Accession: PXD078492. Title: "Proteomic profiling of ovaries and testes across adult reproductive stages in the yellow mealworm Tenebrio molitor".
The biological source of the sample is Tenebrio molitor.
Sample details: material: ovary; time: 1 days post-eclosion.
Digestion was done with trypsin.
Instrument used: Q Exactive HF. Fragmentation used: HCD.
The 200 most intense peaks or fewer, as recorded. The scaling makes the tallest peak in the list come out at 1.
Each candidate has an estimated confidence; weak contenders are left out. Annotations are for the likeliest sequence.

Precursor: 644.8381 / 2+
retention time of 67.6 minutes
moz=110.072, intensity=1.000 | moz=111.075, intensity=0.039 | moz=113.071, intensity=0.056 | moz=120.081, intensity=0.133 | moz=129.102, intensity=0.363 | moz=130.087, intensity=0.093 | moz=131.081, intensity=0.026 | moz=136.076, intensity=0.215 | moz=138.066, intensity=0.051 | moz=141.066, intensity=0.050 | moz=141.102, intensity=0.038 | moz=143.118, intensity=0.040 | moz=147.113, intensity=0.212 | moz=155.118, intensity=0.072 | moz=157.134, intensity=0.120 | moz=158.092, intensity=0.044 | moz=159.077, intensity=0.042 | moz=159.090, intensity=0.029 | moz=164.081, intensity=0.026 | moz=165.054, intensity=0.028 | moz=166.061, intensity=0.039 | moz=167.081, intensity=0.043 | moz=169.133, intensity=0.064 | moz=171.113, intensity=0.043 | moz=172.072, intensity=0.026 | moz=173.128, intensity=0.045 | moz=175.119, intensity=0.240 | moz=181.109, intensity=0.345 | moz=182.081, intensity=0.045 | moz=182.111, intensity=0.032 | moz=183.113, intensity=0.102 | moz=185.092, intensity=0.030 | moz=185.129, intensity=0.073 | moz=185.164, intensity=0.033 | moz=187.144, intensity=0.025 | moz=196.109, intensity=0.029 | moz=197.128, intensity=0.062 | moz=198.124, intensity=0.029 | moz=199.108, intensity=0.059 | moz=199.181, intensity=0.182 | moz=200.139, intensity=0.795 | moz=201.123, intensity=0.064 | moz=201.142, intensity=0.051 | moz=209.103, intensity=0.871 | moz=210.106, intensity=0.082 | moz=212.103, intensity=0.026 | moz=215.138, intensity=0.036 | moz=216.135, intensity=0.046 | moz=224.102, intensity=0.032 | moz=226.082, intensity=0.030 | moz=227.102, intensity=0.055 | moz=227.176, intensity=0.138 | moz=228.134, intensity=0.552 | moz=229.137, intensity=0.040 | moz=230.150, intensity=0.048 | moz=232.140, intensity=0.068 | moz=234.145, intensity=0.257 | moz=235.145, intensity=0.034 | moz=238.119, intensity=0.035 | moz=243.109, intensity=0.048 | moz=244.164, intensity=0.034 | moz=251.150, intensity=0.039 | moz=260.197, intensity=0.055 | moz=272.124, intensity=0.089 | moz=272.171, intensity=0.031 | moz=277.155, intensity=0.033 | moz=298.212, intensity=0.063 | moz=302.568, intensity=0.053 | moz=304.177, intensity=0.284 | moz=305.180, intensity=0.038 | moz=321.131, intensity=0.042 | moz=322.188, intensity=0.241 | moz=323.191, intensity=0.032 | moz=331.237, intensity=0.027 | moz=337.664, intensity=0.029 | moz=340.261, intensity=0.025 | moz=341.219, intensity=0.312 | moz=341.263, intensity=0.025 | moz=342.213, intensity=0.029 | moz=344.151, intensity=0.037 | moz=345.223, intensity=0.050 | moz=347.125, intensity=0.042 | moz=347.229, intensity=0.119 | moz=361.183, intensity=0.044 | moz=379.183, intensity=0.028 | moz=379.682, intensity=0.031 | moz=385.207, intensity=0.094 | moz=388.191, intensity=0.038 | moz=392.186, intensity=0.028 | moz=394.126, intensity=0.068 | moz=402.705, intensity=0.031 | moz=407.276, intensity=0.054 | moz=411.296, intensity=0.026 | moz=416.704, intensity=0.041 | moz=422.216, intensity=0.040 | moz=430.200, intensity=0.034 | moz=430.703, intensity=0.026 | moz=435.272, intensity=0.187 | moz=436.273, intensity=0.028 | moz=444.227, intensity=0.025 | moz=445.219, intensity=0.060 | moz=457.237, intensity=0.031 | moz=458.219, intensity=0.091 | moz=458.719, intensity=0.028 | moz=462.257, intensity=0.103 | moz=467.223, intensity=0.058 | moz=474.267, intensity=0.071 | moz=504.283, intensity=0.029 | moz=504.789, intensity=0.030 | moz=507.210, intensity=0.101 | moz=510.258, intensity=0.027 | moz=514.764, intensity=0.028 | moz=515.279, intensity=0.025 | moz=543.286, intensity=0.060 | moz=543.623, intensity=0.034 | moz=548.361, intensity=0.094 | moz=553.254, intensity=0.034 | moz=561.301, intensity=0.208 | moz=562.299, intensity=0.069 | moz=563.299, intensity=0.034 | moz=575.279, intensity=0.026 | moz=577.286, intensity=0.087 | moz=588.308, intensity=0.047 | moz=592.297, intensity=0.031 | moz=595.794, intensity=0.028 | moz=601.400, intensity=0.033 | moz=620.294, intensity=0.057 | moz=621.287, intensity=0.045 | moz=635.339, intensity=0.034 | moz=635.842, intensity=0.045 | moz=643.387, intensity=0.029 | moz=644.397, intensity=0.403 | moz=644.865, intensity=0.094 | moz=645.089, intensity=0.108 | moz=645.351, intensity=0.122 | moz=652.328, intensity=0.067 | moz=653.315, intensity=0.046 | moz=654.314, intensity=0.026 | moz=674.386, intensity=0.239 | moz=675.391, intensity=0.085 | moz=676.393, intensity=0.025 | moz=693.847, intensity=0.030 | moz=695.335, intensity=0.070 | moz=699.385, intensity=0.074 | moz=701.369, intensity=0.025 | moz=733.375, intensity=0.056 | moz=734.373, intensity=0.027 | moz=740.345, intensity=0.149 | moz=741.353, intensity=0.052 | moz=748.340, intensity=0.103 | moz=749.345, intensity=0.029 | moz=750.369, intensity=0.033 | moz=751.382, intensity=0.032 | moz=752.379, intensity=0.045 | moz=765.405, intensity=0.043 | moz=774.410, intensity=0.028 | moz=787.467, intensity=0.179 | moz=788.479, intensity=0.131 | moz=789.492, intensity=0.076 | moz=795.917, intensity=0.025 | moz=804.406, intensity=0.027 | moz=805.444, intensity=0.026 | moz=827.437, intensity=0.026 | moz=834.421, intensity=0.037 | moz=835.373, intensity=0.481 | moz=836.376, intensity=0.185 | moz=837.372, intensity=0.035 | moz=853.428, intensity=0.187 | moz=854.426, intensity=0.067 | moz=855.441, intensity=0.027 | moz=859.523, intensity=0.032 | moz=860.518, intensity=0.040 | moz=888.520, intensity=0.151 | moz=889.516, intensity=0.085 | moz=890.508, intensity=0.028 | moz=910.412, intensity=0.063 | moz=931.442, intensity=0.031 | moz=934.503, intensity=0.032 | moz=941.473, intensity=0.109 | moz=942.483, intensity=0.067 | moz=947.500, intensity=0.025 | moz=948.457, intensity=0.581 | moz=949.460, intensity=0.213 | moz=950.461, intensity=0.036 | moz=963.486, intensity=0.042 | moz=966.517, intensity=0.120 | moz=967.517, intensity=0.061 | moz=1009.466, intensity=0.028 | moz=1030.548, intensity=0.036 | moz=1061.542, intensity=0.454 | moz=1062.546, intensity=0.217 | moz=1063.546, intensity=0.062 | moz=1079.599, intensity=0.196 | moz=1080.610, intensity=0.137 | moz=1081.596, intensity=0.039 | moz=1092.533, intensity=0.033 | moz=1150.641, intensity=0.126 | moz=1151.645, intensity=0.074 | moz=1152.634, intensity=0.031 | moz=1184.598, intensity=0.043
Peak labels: 175.119 y1 +R; 232.140 y2 +G; 345.223 y3 +I; 474.267 y4 +E; 588.308 y5 +N; 748.340 y6 +C[Carbamidomethyl]; 835.373 y7 +S; 948.457 y8 +L; 1061.542 y9 +I; 228.134 b2 +NI; 341.219 b3 +I; 701.369 b6 +LSC[Carbamidomethyl]; 158.092 y1-NH3; 457.237 y4-NH3; 200.139 a2; 340.261 internal IIL; 201.142 a2 iso1; 229.137 b2 iso1; 749.345 y6 iso1; 836.376 y7 iso1; 949.460 y8 iso1; 950.461 y8 iso2; 1062.546 y9 iso1; 1063.546 y9 iso2
Hits:
1) NIILSC[Carbamidomethyl]NEIGR 99%
Formula: C53H93N17O18S | Explained intensity: 26% | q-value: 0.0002 | Protein's organism: Tenebrio molitor | Observed mass: 1287.662 Da | Order taken from the database: N1-I2
Apparently also in the isolation window: HALIIYDDLSK/2 at m/z 644.35, with 147.113 y1; 209.103 b2; 234.145 y2; 322.188 b3; 347.229 y3; 435.272 b4; 462.257 y4; 577.286 y5; 740.345 y6; 853.428 y7; 941.473 b8; 966.517 y8; 1079.599 y9; 1150.641 y10